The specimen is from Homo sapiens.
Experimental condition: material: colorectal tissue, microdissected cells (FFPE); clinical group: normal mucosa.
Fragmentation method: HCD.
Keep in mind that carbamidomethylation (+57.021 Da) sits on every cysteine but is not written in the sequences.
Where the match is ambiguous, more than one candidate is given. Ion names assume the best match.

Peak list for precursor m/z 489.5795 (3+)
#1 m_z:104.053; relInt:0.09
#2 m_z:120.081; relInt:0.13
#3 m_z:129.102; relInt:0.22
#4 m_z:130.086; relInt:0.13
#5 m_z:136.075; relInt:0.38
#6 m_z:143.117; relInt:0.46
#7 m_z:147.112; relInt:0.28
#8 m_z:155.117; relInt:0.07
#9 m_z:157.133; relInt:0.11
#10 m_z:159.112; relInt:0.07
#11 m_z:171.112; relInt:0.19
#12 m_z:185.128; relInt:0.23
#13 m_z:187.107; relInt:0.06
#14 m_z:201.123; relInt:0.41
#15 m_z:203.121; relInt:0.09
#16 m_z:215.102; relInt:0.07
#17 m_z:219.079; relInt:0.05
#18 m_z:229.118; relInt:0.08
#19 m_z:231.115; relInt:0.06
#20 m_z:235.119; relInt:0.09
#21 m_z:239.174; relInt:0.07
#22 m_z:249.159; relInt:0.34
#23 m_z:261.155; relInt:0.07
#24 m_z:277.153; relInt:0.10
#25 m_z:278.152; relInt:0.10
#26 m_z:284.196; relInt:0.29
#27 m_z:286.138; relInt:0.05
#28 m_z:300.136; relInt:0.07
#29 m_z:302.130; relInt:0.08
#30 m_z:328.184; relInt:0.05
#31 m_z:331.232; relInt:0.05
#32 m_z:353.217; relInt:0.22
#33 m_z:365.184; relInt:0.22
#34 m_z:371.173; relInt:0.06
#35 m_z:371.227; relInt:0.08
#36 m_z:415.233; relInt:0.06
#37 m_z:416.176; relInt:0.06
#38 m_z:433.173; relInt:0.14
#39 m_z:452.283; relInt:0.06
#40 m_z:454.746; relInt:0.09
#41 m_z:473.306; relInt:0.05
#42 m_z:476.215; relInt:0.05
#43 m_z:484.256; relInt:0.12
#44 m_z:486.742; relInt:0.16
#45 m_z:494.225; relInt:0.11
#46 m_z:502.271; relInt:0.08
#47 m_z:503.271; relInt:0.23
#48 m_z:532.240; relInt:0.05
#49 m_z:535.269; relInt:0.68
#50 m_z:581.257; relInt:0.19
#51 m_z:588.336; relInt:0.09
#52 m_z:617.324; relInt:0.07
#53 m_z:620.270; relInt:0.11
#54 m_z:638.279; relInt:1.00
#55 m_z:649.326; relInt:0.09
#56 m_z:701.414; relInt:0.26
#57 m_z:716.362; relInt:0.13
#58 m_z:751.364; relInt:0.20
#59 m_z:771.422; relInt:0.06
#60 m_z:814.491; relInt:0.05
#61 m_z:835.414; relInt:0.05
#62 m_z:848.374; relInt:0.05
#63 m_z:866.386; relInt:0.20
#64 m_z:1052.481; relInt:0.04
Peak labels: y1 at 147.11, y2 at 278.15, y3 at 365.18, y4 at 494.23, y5 at 581.26, y6 at 638.28, y7 at 751.36, y8 at 866.39, y10 at 1052.48, b2 at 185.13, b3 at 284.20, b4 at 415.23, b5 at 502.27, b7 at 716.36, y1-H2O at 129.10, y1-NH3 at 130.09, y4-H2O at 476.22, y6-H2O at 620.27, y8-H2O at 848.37, b5-H2O at 484.26, a2 at 157.13, internal DLG at 286.14, internal VDL at 328.18, internal MSVD at 433.17, imm M at 104.05
Peptide candidates:
#1 LAVMSVDLGSESMK (very strong)
Molecular formula: C61H107N15O22S2
Calculated mass: 1465.7157 Da
Error: +0.7 ppm
Intensity explained: 44%
Protein: Hypoxia up-regulated protein 1 (HYOU1, Q9Y4L1)
Residues: 33-46